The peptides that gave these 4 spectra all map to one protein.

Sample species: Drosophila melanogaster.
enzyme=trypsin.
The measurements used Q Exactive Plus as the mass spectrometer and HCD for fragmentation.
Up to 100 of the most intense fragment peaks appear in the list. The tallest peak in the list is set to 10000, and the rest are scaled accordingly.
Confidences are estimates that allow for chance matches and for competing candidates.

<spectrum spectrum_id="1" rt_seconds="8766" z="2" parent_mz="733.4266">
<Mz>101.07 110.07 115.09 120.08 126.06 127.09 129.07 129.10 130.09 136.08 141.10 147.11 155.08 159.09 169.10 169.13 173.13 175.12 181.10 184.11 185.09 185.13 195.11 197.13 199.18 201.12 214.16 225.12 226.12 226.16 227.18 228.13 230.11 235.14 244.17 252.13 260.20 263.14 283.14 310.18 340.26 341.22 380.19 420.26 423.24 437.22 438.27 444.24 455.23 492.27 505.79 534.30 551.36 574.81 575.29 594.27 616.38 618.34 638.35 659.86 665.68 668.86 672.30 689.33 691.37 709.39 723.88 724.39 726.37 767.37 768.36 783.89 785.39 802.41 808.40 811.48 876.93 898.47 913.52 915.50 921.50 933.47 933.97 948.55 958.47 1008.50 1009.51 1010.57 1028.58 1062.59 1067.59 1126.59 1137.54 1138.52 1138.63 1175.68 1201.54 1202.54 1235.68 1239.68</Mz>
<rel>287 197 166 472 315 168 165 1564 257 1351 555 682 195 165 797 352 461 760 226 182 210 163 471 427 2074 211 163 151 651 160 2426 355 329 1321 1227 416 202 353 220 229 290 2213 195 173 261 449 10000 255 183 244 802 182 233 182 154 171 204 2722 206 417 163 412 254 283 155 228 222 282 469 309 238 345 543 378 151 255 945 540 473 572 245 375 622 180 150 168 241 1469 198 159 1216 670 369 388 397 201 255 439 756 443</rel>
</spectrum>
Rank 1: LLLNNSM[+15.9949]LIPPPK
Est. probability: 99%
Annotation:
438.27	y4
227.18	b2
341.22	y3
199.18	a2
129.10	y1-H2O
1010.57	b9-H2O
244.17	y2
147.11	y1
1126.59	y10
915.50	b8
785.39	b7-NH3
898.47	b8-NH3
195.11	internal-PP
1239.68	y11
802.41	b7
228.13	internal-LN
340.26	b3
130.09	y1-NH3
811.48	y7
551.36	y5
638.35	b6-NH3
1175.68	y11-CH4SO
1028.58	b9
948.55	y9-CH4SO
420.26	y4-H2O
226.16	y2-H2O
1062.59	y10-CH4SO

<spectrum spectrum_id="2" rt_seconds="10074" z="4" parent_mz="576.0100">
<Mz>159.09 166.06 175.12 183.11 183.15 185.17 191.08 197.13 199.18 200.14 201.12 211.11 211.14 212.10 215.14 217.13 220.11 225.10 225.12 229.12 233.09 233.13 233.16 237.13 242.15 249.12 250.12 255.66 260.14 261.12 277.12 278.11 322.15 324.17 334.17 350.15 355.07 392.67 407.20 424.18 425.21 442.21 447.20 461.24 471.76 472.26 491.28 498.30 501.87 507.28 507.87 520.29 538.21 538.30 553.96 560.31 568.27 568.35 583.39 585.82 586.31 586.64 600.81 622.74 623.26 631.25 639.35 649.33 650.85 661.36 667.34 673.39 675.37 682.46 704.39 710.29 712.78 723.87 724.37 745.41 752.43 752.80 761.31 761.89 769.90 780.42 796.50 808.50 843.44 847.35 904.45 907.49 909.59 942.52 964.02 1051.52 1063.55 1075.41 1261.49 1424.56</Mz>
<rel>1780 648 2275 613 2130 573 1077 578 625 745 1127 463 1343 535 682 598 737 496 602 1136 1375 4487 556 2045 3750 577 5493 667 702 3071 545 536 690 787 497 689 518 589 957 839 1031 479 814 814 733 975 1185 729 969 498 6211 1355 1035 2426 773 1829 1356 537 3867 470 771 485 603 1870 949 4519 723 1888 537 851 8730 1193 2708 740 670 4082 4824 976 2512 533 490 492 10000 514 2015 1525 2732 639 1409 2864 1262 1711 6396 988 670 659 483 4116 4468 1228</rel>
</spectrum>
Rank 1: VHSTLELPYWC[+125.0477]HSC[+125.0477]GYR
Est. probability: 99%
Annotation:
761.31	y10++
667.34	b6
507.87	y10+++
712.78	y9++
631.25	y8++
233.13	internal-PY-CO
1261.49	y8
1075.41	y7
710.29	y5
261.12	internal-PY
847.35	y6
538.30	b5
175.12	y1
183.15	internal-LP-CO
237.13	b2
649.33	b6-H2O
622.74	y8-NH3++
159.09	imm W
780.42	b7
520.29	b5-H2O
211.14	internal-LP
1424.56	y9
538.21	y7++
425.21	b4
407.20	b4-H2O
623.26	y4
424.18	y6++
447.20	internal-PYW
324.17	b3
639.35	a6
322.15	internal-YW-CO
350.15	internal-YW
215.14	internal-TL
197.13	internal-TL-H2O
334.17	b6++
225.10	internal-HS
752.43	a7
Further peaks fit a co-eluting peptide: IRLDYQDFLVENAK [z=3] - y4 461.24, b4 498.30, y5 560.31, b5 661.36, y6 673.39, b7 904.45, b8 1051.52, y9 1063.55

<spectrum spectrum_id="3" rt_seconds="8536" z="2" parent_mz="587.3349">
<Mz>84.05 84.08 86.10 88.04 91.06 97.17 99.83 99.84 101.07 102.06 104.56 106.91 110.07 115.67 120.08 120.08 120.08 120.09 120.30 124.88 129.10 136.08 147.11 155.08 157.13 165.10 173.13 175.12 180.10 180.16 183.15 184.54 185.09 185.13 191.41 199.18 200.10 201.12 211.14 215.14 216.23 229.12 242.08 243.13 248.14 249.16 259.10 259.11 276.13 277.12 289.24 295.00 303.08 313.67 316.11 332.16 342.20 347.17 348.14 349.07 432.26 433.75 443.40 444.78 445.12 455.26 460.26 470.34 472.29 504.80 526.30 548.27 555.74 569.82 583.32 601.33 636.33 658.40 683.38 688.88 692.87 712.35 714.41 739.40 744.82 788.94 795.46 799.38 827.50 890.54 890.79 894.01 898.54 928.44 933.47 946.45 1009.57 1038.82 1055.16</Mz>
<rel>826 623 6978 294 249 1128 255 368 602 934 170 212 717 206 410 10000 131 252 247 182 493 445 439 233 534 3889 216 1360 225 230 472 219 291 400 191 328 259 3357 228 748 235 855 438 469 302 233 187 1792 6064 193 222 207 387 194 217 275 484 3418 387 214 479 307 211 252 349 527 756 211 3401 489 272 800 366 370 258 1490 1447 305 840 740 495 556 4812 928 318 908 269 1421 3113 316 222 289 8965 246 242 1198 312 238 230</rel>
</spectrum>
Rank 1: FQAILEPLSR
Est. probability: 99%
Annotation:
120.08	imm F
898.54	y8
86.10	imm L/I
276.13	b2
714.41	y6
347.17	b3
472.29	y4
201.12	internal-LS
827.50	y7
259.11	b2-NH3
601.33	y5
175.12	y1
102.06	imm E
84.05	imm E-H2O
460.26	b4
215.14	internal-LE-CO
101.07	imm Q
157.13	internal-AI-CO
455.26	y4-NH3
504.80	y9-H2O++
432.26	a4
183.15	internal-PL-CO
243.13	internal-LE
185.13	internal-AI
1009.57	y9-NH3
248.14	a2
200.10	internal-QA
583.32	y5-H2O
211.14	internal-PL
173.13	internal-LS-CO

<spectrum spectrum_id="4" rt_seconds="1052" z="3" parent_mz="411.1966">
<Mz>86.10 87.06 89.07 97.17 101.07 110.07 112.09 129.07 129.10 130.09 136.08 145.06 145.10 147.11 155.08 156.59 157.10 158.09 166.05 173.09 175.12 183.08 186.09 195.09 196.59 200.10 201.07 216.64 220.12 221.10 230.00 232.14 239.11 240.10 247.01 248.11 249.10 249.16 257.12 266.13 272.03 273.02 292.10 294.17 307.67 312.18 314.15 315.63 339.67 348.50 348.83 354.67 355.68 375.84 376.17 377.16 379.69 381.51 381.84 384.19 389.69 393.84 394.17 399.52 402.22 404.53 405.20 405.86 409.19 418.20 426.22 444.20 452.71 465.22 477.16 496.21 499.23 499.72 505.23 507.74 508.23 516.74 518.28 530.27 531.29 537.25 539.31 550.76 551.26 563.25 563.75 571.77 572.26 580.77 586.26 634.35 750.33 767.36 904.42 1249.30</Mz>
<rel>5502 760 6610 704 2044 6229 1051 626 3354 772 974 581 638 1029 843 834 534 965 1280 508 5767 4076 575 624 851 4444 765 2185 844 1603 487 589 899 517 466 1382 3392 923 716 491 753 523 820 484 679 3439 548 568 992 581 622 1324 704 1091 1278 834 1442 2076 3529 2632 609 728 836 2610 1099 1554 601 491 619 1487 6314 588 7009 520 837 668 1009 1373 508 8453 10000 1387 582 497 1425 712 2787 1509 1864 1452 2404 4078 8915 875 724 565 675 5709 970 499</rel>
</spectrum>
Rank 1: AQQHC[+125.0477]INHR
Est. probability: 99%
Annotation:
508.23	y7-NH3++
572.26	y8-NH3++
452.71	y6++
426.22	y3
110.07	imm H
175.12	y1
767.36	y5
86.10	imm L/I
200.10	b2
183.08	b2-NH3
312.18	y2
539.31	y4
384.19	y5++
101.07	imm Q
516.74	y7++
112.09	imm R-NH3
904.42	y6
158.09	y1-NH3
580.77	y8++
156.59	y2++
87.06	imm N
257.12	internal-QQ
750.33	y5-NH3
409.19	y3-NH3
405.20	p-H2O+++
444.20	y6-NH3++
465.22	b4
266.13	internal-QH
294.17	y2-H2O

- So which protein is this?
  Relative of woc, isoform C (row, A0A0B4KER0).

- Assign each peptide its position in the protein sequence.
  AQQHCINHR (280-288), FQAILEPLSR (448-457), VHSTLELPYWCHSCGYR (832-848), LLLNNSMLIPPPK (944-956).

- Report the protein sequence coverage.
  The peptides cover 49 of the 1301 residues, i.e. 4%.